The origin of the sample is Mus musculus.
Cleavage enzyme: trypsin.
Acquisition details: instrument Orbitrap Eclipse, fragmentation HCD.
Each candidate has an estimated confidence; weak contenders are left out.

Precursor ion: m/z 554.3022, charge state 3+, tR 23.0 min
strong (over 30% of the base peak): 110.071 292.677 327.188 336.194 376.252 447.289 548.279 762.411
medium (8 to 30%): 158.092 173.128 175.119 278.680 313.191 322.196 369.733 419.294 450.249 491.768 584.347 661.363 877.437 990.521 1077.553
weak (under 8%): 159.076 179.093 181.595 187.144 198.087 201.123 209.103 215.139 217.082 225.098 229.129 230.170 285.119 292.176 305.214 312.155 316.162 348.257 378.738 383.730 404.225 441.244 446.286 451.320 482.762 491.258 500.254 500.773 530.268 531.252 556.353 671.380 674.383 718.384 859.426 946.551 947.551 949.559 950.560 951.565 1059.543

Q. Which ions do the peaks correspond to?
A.
mz,ion
447.289,b2
110.071,Imm-H
292.677,b3++
376.252,b1
336.194,b4++
548.279,y6
327.188,b4-H2O++
762.411,y8
877.437,y9
175.119,y1
450.249,b6++
661.363,y7
1077.553,y11
173.128,internal SI-CO
584.347,b3
990.521,y10
491.768,b7-H2O++
419.294,a2
158.092,y1-NH3
491.258,y5
305.214,cleaved tag
316.162,y3-NH3
441.244,b6-H2O++
348.257,a1
229.129,y2-NH3
556.353,a3
859.426,y9-H2O
671.380,b4
531.252,y6-NH3
404.225,y4
159.076,internal SA
1059.543,y11-H2O
225.098,internal HS
201.123,internal SI
383.730,b5-H2O++
530.268,y6-H2O
217.082,internal DT
209.103,internal AH
187.144,internal TL-CO
500.773,b7++
215.139,internal TL

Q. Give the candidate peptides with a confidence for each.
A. [+304.2071]-AAHSIDTLGSASAR [high, 99%]

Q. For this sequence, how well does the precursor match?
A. Computed m/z 554.3028, giving -1.0 ppm error.